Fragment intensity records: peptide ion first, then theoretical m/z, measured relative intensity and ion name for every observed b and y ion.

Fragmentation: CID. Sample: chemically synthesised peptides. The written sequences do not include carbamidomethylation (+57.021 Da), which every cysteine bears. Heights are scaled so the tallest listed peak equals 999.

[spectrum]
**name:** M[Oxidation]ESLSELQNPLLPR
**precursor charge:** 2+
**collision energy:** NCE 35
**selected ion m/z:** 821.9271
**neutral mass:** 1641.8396
Product m/z  RelativeIntensity  assignment
1495.812  14  y13
1468.735  14  b13
1371.682  999  b12
1366.769  33  y12
1279.737  52  y11
1258.598  218  b11
1166.653  180  y10
1145.514  16  b10
1079.621  86  y9
1048.462  309  b9
950.578  153  y8
934.419  151  b8
837.494  173  y7
806.360  98  b7
748.409  20  y13 2+
709.436  302  y6
693.276  43  b6
640.372  25  y11 2+
595.393  532  y5
564.233  19  b5
540.314  3  y9 2+
498.340  18  y4
477.201  23  b4
385.256  189  y3
364.117  26  b3
277.085  34  b2
272.172  486  y2

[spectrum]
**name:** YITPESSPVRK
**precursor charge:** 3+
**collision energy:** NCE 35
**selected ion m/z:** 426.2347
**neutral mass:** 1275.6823
Product m/z  RelativeIntensity  assignment
974.483  1  b9
899.495  1  y8
802.442  1  y7
778.362  3  b7
691.330  3  b6
673.399  13  y6
604.298  8  b5
586.367  10  y5
565.796  8  b10 2+
557.317  114  y10 2+
500.775  999  y9 2+
499.335  36  y4
475.255  21  b4
450.251  112  y8 2+
402.282  21  y3
401.725  21  y7 2+
378.202  36  b3
337.203  24  y6 2+
303.214  7  y2
293.687  6  y5 2+
277.155  154  b2
250.171  74  y4 2+
152.111  1  y2 2+
147.113  11  y1

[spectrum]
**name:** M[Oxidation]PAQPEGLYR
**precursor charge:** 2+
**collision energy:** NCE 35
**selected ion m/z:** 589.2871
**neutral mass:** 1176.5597
Product m/z  RelativeIntensity  assignment
1030.532  39  y9
1003.455  22  b9
933.479  206  y8
862.442  395  y7
840.392  36  b8
734.383  999  y6
727.308  9  b7
670.286  24  b6
637.330  31  y5
541.244  11  b5
515.769  61  y9 2+
508.288  112  y4
467.243  21  y8 2+
451.266  11  y3
444.191  326  b4
431.725  18  y7 2+
367.695  35  y6 2+
338.182  67  y2
319.169  3  y5 2+
316.133  93  b3
245.095  136  b2
175.119  12  y1